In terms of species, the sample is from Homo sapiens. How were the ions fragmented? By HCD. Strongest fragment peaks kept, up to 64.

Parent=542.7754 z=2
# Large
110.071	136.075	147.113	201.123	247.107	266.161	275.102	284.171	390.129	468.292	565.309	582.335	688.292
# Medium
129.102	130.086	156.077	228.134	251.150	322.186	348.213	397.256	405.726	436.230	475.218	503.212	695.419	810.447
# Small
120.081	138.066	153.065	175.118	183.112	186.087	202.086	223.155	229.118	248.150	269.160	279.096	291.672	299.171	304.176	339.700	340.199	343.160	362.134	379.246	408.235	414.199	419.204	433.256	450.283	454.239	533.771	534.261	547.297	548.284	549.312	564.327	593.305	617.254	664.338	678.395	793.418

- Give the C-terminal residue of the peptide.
  That is lysine (K).

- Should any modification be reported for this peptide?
  Yes. What should be reported: cyclisation to pyroglutamate on the N-terminus.

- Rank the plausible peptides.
  [Gln->pyro-Glu]-QYDLNALHK 99%

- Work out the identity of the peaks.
  147.113 [y1], 284.171 [y2], 397.256 [y3], 468.292 [y4], 582.335 [y5], 291.672 [y5^2], 695.419 [y6], 348.213 [y6^2], 810.447 [y7], 405.726 [y7^2], 275.102 [b2], 390.129 [b3], 503.212 [b4], 617.254 [b5], 688.292 [b6], 129.102 [y1-H2O], 130.086 [y1-NH3], 266.161 [y2-H2O], 379.246 [y3-H2O], 450.283 [y4-H2O], 565.309 [y5-NH3], 678.395 [y6-NH3], 339.700 [y6-NH3^2], 793.418 [y7-NH3], 247.107 [a2], 362.134 [a3], 475.218 [a4], 533.771 [precursor-H2O^2], 534.261 [precursor-NH3^2], 186.087 [int NA], 201.123 [int DL-CO], 223.155 [int LH-CO], 228.134 [int LN], 229.118 [int DL], 251.150 [int LH], 279.096 [int YD], 299.171 [int LNA], 322.186 [int ALH], 343.160 [int DLN], 414.199 [int DLNA], 436.230 [int NALH], 110.071 [imm H], 136.075 [imm Y]